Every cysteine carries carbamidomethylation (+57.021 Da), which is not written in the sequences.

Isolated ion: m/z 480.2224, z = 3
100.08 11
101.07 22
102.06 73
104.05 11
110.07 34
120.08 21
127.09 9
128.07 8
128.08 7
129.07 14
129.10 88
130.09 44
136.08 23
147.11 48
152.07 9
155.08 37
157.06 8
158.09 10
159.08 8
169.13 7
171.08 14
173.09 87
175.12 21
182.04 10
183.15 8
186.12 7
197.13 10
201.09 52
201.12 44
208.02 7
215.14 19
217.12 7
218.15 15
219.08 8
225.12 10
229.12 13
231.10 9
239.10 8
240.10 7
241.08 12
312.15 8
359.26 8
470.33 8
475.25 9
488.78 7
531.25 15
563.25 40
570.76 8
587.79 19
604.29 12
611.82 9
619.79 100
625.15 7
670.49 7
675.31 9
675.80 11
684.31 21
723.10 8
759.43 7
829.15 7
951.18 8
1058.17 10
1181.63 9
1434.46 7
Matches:
1. AEIDMM(+15.99)KEEQAK (weak, 55%)
2. AEIDM(+15.99)MKEEQAK (weak, 40%)
Positional isomers that this scan does not fully resolve.
Precursor neutral mass: 1437.645 Da
Peak assignments for the leading candidate:
101.07 → immonium Q
102.06 → immonium E
104.05 → immonium M
129.10 → y1-18
130.09 → y1-17
147.11 → y1
173.09 → a2
201.09 → b2
201.12 → y2-17
218.15 → y2
229.12 → internal ID
475.25 → y4
531.25 → y9-64^2
563.25 → y9^2
587.79 → y10-64^2
604.29 → y5
619.79 → y10^2
675.31 → y11-18^2
675.80 → y11-18^2 13C
684.31 → y11^2

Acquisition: Organism of origin: Brugia malayi. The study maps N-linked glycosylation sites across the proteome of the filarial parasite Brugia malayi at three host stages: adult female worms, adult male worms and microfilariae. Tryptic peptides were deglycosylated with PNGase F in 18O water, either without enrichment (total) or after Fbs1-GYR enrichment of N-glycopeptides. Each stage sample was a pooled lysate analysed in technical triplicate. Recorded for this sample: material: whole worms; time: adult male; treatment: PNGase F deglycosylation in 18O water; extract: total tryptic peptides (no enrichment). Digestion protease: trypsin. Spectra were acquired on Q Exactive.